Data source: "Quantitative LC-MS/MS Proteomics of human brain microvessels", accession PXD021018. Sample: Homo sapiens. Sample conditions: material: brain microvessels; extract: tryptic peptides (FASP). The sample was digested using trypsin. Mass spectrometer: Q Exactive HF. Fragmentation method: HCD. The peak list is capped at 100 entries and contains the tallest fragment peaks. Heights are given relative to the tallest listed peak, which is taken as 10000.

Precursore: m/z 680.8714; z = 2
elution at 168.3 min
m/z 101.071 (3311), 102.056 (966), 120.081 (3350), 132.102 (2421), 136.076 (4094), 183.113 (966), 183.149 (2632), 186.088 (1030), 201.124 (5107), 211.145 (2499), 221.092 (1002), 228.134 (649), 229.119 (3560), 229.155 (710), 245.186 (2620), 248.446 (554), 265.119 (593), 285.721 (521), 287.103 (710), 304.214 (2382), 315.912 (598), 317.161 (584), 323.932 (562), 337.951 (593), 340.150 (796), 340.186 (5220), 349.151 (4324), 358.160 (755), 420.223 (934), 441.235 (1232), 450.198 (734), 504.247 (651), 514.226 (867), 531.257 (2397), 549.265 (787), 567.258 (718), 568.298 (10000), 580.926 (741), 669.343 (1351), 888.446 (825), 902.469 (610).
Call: YGQVTPLEIDIL
Estimated confidence: 0.99
Mods: none
Calculated mass: 1359.7286 Da
Bonds covered: 6 of 11
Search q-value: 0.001
Protein: Electrogenic aspartate/glutamate antiporter SLC25A12, mitochondrial (SLC25A12, O75746)
Taxon: Homo sapiens
Specificity: one end was not made by the enzyme
Order not fixed by the main ion series: Y1-G2, V4-T5, P6-E8, I9-D10
Labelled peaks: 132.10 y1+, 245.19 y2+, 221.09 b2+, 349.15 b3+, 549.27 b5+, 888.45 b8+, 531.26 b5-H2O+, 340.15 int EID-H2O, 340.19 int PLE, 358.16 int EID, 441.24 int TPLE, 568.30 int PLEID, 101.07 immonium Q, 102.06 immonium E, 136.08 immonium Y